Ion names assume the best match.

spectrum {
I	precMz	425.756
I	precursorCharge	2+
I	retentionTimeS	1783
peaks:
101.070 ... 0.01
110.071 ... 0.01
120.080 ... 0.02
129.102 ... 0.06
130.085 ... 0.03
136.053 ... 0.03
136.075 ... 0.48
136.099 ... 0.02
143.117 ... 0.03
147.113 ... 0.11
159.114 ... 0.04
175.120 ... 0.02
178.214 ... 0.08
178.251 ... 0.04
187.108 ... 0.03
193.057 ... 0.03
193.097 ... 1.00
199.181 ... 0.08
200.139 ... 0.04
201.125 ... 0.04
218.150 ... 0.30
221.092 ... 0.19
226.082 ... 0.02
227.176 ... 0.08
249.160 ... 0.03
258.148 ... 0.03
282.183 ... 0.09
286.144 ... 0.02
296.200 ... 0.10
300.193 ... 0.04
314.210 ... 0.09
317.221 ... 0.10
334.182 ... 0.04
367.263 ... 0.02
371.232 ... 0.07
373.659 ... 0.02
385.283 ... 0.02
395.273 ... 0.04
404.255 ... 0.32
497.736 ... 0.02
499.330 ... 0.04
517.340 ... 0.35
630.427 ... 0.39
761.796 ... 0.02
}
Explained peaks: 147.113 (y(1)), 218.150 (y(2)), 317.221 (y(3)), 404.255 (y(4)), 517.340 (y(5)), 630.427 (y(6)), 221.092 (b(2)), 334.182 (b(3)), 129.102 (y(1)-H2O), 130.085 (y(1)-NH3), 200.139 (y(2)-H2O), 201.125 (y(2)-NH3), 300.193 (y(3)-NH3), 499.330 (y(5)-H2O), 193.097 (a(2)), 159.114 (internal-SV-CO), 187.108 (internal-SV), 199.181 (internal-LL-CO), 227.176 (internal-LL), 258.148 (internal-SVA), 296.200 (internal-LLS-H2O), 314.210 (internal-LLS), 371.232 (internal-LSVA), 136.075 (Imm-Y)
Putative peptide: GYLLSVAK
Assignment confidence: 99%
Calculated mass: 849.4960 Da | Backbone bonds with an ion: 6 of 7 | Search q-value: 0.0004 | Neutral mass: 849.497 Da | Order not shown by the fragments: G1-Y2

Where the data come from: Source organism: Pyropia haitanensis. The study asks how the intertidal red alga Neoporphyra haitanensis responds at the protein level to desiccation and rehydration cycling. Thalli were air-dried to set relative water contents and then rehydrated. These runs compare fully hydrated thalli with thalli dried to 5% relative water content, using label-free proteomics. Freeze-dried thalli lysed in SDT buffer, acetone-precipitated, trypsin-digested, desalted; peptides fractionated and analysed by nano-LC (Easy-nLC 1200, PepMap C18) MS/MS on an Orbitrap Fusion Lumos; label-free quantification. Conditions of this sample: material: thalli; treatment: desiccation to 5% relative water content. The enzyme used for digestion was trypsin. Spectra were recorded on Orbitrap Fusion Lumos using HCD fragmentation.